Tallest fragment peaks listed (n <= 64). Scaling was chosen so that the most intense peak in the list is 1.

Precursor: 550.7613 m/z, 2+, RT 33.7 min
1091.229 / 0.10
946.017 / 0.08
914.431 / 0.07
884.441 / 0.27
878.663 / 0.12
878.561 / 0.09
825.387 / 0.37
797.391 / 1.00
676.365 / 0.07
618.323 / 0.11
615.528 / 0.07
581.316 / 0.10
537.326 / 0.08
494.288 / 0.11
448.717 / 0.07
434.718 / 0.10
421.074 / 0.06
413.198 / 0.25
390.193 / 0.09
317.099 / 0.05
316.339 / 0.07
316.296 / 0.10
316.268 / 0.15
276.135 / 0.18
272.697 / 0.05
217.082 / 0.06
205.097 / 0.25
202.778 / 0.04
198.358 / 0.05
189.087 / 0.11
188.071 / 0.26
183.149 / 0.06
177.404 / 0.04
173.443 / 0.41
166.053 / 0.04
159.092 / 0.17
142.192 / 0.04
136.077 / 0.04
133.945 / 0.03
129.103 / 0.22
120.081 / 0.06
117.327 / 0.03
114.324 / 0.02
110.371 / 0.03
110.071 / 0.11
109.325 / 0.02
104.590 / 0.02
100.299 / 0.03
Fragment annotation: {"y1": 205.097, "y2": 276.135, "y3": 413.198, "y7": 884.441, "b2": 217.082, "b7": 825.387, "b8 2+": 448.717, "a2": 189.087, "a7": 797.391, "internal-LRSH": 494.288, "immonium H": 110.071, "immonium W": 159.092}
Putative IDs:
#1 SEDLRSHAW (0.99)
Bonds covered: 4 of 8
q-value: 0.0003
Protein's organism: Homo sapiens
Residues whose order the peaks leave open: S1-E2, D3-S6

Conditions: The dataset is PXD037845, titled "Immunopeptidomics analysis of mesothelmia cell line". Organism: Homo sapiens. The peptides under study were measured in the absence of a protease digestion step. Instrument | Orbitrap Fusion.